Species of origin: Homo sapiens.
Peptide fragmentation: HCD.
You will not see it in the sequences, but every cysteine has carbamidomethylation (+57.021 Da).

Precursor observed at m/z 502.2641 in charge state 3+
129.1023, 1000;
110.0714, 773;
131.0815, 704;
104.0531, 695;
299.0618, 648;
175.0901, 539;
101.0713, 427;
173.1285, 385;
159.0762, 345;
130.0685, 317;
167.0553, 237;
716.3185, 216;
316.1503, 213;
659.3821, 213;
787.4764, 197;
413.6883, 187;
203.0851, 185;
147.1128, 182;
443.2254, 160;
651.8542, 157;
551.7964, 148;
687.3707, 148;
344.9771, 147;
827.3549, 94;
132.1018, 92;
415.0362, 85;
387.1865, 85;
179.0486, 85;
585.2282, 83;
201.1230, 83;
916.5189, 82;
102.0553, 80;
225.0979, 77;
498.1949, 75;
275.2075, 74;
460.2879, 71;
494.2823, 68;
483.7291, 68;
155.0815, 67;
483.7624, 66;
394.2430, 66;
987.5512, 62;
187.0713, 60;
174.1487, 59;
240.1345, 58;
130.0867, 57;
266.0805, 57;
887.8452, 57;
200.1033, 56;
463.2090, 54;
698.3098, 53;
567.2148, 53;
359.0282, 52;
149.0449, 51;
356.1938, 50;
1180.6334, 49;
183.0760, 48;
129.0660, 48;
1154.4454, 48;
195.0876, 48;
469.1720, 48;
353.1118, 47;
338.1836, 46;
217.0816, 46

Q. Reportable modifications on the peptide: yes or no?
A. No modifications to list.

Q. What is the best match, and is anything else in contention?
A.
1) MASLDAEKAQGQKK (0.99)

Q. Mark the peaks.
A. 101.0713 immonium Q | 102.0553 immonium E | 104.0531 immonium M | 129.1023 y1-18 | 130.0867 y1-17 | 147.1128 y1 | 175.0901 a2 | 203.0851 b2 | 275.2075 y2 | 316.1503 int(SLD) | 387.1865 int(ASLD) | 394.2430 y7^2 | 460.2879 y4 | 494.2823 y9^2 | 551.7964 y10^2 | 651.8542 y12^2 | 659.3821 y6 | 687.3707 y13^2 | 787.4764 y7 | 916.5189 y8 | 987.5512 y9

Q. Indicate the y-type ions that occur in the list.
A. y1, y2, y4, y6, y7, y8, y9, y10, y12 and y13.

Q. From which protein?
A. Bone marrow stromal antigen 2 (BST2, Q10589), residues 99 to 112.

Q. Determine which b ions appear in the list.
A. b2.

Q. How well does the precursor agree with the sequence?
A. From the calculated m/z, 502.2645, an error of -0.7 ppm follows.